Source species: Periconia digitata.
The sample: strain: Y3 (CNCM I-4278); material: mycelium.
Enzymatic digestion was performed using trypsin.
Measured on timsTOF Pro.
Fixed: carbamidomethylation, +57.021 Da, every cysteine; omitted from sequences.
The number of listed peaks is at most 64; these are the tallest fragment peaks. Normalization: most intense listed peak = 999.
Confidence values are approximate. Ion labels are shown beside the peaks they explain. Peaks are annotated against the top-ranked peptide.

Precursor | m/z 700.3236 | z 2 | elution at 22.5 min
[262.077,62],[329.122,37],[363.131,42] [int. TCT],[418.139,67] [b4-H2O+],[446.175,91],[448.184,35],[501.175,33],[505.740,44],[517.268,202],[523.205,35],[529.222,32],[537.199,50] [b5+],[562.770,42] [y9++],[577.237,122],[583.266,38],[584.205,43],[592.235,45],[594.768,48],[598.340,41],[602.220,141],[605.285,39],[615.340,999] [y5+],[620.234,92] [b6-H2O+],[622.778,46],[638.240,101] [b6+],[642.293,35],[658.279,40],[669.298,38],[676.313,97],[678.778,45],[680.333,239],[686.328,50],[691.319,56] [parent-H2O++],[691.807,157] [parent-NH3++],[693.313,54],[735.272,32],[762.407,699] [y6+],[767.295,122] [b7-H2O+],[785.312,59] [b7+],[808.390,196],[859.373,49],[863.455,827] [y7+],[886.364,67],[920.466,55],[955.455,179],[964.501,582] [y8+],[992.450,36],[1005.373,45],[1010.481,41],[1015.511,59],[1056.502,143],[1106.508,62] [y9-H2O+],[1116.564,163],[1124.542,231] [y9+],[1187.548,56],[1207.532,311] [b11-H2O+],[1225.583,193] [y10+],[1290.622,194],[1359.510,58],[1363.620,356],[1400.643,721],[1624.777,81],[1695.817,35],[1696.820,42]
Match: SSTCTTFPTELR
Conf.: 99%
Modifications: only the fixed ones
Formula: C58H94N16O22S
Calculated mass: 1398.6449 Da
Bond coverage: 6 of 11
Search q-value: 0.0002
Taxon: Periconia digitata